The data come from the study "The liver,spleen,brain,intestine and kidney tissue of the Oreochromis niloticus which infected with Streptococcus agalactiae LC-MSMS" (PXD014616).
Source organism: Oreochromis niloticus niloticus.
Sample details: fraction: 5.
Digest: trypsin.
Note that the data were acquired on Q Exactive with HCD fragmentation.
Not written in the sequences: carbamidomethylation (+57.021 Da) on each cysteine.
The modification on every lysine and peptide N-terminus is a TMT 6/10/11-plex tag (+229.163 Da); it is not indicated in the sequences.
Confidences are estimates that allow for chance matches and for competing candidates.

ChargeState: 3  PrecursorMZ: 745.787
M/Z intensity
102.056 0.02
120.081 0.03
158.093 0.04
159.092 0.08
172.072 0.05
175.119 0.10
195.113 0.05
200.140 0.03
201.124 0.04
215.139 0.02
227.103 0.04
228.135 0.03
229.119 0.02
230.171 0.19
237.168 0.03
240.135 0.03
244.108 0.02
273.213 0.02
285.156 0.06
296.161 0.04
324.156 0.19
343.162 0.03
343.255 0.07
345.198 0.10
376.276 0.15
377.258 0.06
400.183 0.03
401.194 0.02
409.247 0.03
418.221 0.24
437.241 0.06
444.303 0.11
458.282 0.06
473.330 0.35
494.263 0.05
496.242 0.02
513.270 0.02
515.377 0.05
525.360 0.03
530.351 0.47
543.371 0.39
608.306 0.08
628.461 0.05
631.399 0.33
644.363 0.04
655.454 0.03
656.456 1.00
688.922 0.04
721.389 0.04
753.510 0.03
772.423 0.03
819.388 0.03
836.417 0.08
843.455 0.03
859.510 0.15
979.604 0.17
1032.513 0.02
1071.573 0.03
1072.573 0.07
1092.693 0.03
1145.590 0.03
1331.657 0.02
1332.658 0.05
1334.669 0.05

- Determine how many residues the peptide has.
  It has 17 residues.

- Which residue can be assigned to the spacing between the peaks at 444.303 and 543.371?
  Here the gap is 99.068, a match for valine (V) with its residue mass of 99.068.

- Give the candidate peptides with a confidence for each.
  LTVLPPELGNLDLTGPK
Match probability: 99%

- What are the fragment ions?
  y1+ +K: 376.276
y2+ +P: 473.330
y2++: 237.168
y3+ +G: 530.351
y4+ +T: 631.399
y6+ +DL: 859.510
b1+ +L: 343.255
b2+ +T: 444.303
b3+ +V: 543.371
b4+ +L: 656.456
b5+ +P: 753.510
b7+ +PE: 979.604
b8+ +L: 1092.693
b3-H2O+: 525.360
a3+: 515.377
a4+: 628.461
GN internal: 172.072
PP internal: 195.113
NL-CO internal: 200.140
TV internal: 201.124
LT internal: 215.139
PE internal: 227.103
NL internal: 228.135
LD internal: 229.119
LGN internal: 285.156
PPE internal: 324.156
NLD internal: 343.162
GNLD internal: 400.183
LPPE internal: 437.241
PPELG internal: 494.263
PPELGN internal: 608.306
immonium E: 102.056
tag ion: 230.171

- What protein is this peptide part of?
  Ras suppressor protein 1 (RSU1, I3KD10), residues 198 to 214.

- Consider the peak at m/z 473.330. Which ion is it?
  m/z 473.330: y2+, the last 2 residues (PK), charge 1+.

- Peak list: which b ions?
  b1, b2, b3, b4, b5, b7 and b8.